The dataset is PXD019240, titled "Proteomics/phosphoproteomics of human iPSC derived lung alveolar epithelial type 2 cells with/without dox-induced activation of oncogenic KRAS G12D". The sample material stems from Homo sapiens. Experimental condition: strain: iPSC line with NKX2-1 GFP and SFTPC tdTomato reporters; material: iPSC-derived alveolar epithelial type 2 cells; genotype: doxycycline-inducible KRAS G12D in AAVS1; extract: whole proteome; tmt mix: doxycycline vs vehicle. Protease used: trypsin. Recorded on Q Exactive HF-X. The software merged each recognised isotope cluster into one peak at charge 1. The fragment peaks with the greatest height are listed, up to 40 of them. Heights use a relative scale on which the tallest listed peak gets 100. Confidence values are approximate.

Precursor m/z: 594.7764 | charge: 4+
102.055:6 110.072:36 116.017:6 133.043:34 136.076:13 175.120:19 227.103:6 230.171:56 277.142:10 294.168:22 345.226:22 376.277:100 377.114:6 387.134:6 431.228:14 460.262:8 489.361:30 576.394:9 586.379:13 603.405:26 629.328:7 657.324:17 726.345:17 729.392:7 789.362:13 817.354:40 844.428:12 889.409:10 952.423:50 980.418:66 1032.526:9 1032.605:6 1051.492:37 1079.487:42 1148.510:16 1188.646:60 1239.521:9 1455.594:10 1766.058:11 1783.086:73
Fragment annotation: 102.055 -> immonium E, 110.072 -> immonium H, 133.043 -> immonium C(cam), 136.076 -> immonium Y, 227.103 -> int. PE, 230.171 -> tag ion, 277.142 -> b2-NH3, 294.168 -> b2, 376.277 -> y1, 377.114 -> int. C[Carbamidomethyl]TD, 387.134 -> int. PEC[Carbamidomethyl], 431.228 -> b3, 489.361 -> y2, 586.379 -> y3-NH3, 603.405 -> y3, 629.328 -> a5, 657.324 -> b5, 789.362 -> a6, 817.354 -> b6, 952.423 -> a7, 980.418 -> b7, 1051.492 -> a8, 1079.487 -> b8, 1239.521 -> b9, 1455.594 -> b11
ID: HRHPEC[Carbamidomethyl]YVC[Carbamidomethyl]TDC[Carbamidomethyl]GTNLK[TMT6plex] [0.99]
Mods: carbamidomethylation on C6, carbamidomethylation on C9, carbamidomethylation on C12 and a TMT 6/10/11-plex tag on K17 | Chemical formula: C95[13C]4H155N30[15N]O31S3 | Theoretical neutral mass: 2375.0772 Da | Precursor mass error: -0.3 ppm | Bonds covered: 11 of 16 | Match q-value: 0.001 | Protein: PDZ and LIM domain protein 1 (PDLIM1, O00151) | Residues the ladder does not order: H1-R2, P4-E5, T10-D11, C12-T14